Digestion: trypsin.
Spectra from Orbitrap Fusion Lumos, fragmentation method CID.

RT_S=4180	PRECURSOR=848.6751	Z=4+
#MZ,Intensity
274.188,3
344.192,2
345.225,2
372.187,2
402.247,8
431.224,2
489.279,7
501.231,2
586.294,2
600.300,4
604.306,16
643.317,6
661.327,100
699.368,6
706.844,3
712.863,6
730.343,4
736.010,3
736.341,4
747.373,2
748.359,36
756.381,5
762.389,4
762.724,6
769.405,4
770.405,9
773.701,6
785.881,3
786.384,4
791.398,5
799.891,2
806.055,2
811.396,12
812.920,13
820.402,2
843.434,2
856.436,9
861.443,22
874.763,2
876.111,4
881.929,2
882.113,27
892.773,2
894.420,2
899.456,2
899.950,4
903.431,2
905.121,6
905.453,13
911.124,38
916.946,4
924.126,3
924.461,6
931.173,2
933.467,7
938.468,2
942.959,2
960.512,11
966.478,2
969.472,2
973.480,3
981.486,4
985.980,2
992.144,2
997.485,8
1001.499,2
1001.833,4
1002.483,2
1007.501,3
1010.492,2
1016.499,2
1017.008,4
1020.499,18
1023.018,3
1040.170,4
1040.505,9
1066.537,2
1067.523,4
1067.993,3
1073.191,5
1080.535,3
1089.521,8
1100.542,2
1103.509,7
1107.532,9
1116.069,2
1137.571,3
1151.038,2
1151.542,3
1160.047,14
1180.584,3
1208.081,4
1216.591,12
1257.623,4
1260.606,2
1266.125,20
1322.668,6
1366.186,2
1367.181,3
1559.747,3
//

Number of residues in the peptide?
34 residues.

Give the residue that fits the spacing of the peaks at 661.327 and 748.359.
The step is 87.032; serine (S) has residue mass 87.032 and matches it.

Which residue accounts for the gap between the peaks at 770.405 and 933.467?
For a gap of 163.062, the match is tyrosine (Y), with residue mass 163.063.

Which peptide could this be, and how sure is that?
SANVEVVAYSSPAHGTSFSNEAILVISGDSGAVR (0.99)

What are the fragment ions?
661.327 = y7, 748.359 = y8, 861.443 = y9, 1266.125 = b25 2+, 1020.499 = b10, 604.306 = y6, 1160.047 = b23 2+, 1216.591 = b24 2+, 960.512 = y10, 770.405 = b8, 1107.532 = b11, 402.247 = y4, 1089.521 = b11-H2O, 489.279 = y5, 1103.509 = b22 2+, 933.467 = b9, 1322.668 = b26 2+, 762.724 = y23 3+ isotope, 643.317 = y7-H2O, 699.368 = b7, 791.398 = y24 3+, 730.343 = y8-H2O, 600.300 = b6, 786.384 = b16 2+ isotope, 1257.623 = b13-H2O, 1208.081 = b24-NH3 2+, 762.389 = y23 3+, 785.881 = b16 2+, 1067.993 = b21 2+, 1151.542 = b23-NH3 2+, 1559.747 = b32 2+, 1007.501 = y30 3+, 706.844 = b14 2+, 274.188 = y2, 501.231 = b5, 372.187 = b4, 345.225 = y3, 1002.483 = b10-H2O, 1366.186 = b27 2+, 874.763 = y26 3+, 586.294 = y6-H2O, 1151.038 = b23-H2O 2+, 894.420 = b18-NH3 2+, 843.434 = y9-H2O, 431.224 = y9 2+, 344.192 = a4

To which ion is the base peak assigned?
For m/z 661.327, the assignment is y7: the last 7 residues (GDSGAVR), charge 1+.

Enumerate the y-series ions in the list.
y2, y3, y4, y5, y6, y7, y8, y9, y10, y23, y24, y26 and y30.

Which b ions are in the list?
b4, b5, b6, b7, b8, b9, b10, b11, b14, b16, b21, b22, b23, b24, b25, b26, b27 and b32.

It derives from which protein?
Bacterial microcompartment shell protein PduB (pduB, P37449, Salmonella typhimurium), residues 208 to 241; the same sequence is also encoded elsewhere (other genes: 6).